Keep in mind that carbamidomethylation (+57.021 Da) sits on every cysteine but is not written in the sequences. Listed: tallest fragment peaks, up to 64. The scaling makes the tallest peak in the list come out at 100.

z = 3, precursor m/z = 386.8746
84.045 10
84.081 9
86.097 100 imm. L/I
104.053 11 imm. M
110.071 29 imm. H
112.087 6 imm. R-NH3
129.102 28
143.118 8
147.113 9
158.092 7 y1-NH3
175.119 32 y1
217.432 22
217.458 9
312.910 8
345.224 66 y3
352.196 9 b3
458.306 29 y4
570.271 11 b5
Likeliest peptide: TLHMSMLGIR
P(correct): 99%
Competing matches: none in contention
Elemental formula: C49H87N15O13S2
Precursor mass error: -2.5 ppm
Backbone bonds with an ion: 5 of 9
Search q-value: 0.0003
Species: Streptococcus mutans
Precursor neutral mass: 1157.602 Da

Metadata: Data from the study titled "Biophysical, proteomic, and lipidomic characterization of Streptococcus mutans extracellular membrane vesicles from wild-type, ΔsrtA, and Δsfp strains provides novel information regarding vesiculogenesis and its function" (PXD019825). Species sampled: Streptococcus mutans serotype C. The peptides come from proteins digested with trypsin. Acquisition was done on Q Exactive HF.